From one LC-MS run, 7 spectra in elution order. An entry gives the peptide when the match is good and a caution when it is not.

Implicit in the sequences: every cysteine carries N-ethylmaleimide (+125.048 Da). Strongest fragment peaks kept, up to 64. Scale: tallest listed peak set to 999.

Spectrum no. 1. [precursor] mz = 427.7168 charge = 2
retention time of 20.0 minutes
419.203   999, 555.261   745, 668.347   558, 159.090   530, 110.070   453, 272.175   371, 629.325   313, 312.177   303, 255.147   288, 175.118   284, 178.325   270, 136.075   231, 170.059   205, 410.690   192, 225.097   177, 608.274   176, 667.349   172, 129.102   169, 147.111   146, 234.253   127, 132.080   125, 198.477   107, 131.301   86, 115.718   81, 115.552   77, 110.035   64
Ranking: unidentified

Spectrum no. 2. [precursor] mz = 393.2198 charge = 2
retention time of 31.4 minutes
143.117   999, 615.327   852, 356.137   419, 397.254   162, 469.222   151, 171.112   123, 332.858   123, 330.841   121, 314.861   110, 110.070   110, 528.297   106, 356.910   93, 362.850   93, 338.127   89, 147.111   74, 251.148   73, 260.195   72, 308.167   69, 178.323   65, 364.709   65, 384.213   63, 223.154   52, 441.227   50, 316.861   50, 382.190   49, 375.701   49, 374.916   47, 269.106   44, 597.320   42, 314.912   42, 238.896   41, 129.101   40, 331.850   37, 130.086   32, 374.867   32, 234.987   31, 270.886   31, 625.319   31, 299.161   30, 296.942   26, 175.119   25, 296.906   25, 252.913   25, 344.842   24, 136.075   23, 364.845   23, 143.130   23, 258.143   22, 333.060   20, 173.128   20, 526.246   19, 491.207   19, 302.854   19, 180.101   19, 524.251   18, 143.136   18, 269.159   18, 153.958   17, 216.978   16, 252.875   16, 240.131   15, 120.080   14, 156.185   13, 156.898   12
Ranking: no reliable match

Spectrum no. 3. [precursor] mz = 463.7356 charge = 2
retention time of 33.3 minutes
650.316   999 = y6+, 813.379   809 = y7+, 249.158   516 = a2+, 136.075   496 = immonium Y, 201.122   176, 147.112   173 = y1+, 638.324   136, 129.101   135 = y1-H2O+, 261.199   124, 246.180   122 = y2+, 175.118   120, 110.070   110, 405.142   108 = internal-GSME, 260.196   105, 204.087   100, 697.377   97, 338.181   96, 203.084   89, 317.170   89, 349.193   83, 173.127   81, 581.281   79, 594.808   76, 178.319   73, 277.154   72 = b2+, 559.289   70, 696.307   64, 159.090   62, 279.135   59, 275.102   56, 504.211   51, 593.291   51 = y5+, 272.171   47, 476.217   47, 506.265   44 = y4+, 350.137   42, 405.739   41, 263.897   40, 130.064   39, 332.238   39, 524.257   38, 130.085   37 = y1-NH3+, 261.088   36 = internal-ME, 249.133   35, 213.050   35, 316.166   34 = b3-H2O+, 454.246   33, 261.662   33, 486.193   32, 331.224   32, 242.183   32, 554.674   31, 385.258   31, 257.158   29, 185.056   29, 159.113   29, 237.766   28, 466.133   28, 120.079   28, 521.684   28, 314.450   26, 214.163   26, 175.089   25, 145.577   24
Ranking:
* IYGSMEVK: highly likely
Modifications: none | Formula: C41H67N9O13S | Calculated monoisotopic mass: 925.4579 Da | Matched intensity: 55% | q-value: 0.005

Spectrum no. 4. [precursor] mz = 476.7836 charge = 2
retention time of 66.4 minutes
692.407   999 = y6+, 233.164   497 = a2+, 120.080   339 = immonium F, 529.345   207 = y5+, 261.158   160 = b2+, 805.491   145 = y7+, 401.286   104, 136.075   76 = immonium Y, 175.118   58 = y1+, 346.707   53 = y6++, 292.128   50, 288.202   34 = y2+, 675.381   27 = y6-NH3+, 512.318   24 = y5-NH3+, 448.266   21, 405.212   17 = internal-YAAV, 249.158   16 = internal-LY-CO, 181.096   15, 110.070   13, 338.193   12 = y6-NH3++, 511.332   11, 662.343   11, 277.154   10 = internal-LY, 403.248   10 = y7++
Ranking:
* FLYAAVLR: about even
* FLAYAVLR: less likely

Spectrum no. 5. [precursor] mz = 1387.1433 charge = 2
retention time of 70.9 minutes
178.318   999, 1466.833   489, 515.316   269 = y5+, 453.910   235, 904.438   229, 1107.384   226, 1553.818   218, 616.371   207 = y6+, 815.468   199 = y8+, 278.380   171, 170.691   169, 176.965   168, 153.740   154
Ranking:
* DEDQMDTEGEASPLAQLQAQTPTVAK: about even

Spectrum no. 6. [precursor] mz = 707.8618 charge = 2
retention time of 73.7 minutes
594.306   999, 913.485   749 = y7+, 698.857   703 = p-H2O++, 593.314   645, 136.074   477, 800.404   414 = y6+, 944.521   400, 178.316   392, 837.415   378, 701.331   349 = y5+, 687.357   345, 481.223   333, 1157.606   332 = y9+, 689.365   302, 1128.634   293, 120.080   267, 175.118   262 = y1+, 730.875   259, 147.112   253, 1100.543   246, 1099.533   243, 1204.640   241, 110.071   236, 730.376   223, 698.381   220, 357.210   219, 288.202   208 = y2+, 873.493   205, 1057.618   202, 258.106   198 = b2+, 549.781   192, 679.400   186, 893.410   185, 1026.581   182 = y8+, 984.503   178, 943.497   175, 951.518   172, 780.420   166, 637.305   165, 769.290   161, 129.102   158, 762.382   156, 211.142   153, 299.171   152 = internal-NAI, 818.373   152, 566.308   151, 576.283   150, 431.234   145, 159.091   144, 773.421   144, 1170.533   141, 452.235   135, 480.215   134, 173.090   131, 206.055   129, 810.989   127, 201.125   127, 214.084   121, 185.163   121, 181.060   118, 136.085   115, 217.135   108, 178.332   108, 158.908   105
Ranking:
* QEMILVCNAIR: highly likely
Modifications: only the fixed ones | Formula: C60H103N17O18S2 | Calculated monoisotopic mass: 1413.7108 Da | Matched intensity: 23% | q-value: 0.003

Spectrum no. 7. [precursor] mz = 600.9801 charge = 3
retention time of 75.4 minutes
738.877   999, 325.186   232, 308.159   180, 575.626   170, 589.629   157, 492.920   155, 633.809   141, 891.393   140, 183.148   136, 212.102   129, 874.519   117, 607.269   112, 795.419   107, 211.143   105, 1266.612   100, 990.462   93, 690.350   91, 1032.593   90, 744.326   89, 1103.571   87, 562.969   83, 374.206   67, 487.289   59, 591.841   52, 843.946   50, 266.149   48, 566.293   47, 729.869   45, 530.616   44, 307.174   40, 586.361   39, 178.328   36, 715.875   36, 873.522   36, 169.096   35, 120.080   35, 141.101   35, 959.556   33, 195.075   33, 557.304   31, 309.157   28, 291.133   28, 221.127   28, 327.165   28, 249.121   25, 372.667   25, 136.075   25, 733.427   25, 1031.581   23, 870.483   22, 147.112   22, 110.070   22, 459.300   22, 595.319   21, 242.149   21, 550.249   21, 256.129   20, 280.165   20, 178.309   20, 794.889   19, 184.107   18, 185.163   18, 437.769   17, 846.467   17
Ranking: unknown

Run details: Organisms in this study: Yarrowia lipolytica and Rhodotorula toruloides. Cryomilled cells lysed in SDS, reduced, NEM-alkylated, methanol-chloroform precipitated, UPS2 spiked, LysC/trypsin digested, medium-pH reverse-phase fractionated into 24 fractions; label-free DDA on nLC-1200 with Orbitrap Fusion Lumos, 90-min gradient. Sample conditions: strain: IFO0880; material: cells; method: label-free data-dependent acquisition, Orbitrap Fusion Lumos. Enzymatic digestion was performed using trypsin. For these spectra the fragmentation method was HCD.